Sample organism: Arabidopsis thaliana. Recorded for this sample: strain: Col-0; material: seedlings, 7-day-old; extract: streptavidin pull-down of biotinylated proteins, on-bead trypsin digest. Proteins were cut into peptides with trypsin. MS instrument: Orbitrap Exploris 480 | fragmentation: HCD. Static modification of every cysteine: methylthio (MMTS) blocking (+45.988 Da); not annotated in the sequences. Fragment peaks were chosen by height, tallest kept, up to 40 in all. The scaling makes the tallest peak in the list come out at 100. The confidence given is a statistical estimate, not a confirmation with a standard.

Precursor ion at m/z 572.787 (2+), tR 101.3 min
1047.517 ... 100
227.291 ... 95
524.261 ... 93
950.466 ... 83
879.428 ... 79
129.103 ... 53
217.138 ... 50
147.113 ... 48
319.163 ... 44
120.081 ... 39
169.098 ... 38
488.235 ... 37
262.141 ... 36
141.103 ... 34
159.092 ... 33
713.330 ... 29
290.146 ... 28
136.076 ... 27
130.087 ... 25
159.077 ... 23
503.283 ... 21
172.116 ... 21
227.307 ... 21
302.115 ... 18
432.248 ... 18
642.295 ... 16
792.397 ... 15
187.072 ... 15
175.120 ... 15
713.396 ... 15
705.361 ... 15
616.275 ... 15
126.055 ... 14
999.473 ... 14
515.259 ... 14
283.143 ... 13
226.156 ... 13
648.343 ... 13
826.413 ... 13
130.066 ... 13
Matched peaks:
mz,ion
147.113,y1+ +K
262.141,y2+ +D
319.163,y3+ +G
432.248,y4+ +L
503.283,y5+ +A
705.361,y7+ +MA
792.397,y8+ +S
879.428,y9+ +S
950.466,y10+ +A
1047.517,y11+ +P
524.261,y11++
642.295,b7+
713.330,b8+ +A
826.413,b9+ +L
129.103,y1-H2O+
130.087,y1-NH3+
515.259,y11-H2O++
141.103,internal PA-CO
159.077,internal AS
169.098,internal PA
Call: PPASSMAALGDK - secure
Molecular formula: C48H81N13O17S; Calculated mass: 1143.5594 Da; Intensity explained: 61%; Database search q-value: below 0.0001; Neutral mass: 1143.559 Da; Cleavage: one end was not made by the enzyme; Order taken from the database: M6-A7